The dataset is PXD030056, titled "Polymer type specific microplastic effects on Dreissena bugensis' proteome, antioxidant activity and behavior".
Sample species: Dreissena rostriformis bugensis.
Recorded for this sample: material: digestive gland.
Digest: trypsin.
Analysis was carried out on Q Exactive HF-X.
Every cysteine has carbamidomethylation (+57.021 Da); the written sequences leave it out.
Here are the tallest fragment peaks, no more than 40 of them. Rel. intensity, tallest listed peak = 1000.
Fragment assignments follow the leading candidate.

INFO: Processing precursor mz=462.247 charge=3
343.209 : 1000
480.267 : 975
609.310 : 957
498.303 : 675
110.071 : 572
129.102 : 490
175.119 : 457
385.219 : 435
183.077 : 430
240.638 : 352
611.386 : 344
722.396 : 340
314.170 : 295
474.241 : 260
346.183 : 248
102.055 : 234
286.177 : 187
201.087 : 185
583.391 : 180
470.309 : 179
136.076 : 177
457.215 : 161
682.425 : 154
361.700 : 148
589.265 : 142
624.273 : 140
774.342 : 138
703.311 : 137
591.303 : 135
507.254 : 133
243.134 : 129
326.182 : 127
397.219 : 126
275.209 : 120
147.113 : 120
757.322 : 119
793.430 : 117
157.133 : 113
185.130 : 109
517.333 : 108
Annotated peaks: 102.055: imm(E), 175.119: y1, 346.183: y3, 385.219: b3, 457.215: y4-NH3, 470.309: a4, 474.241: y4, 498.303: b4, 583.391: a5, 589.265: y5, 611.386: b5, 682.425: b6, 703.311: y6, 757.322: y7-NH3, 774.342: y7
Rank 1: RVEIIANDQGNR, probability 99%
Explained intensity: 34%; Observed mass: 1383.719 Da; Stretches of unproven order: R1-E3, G10-N11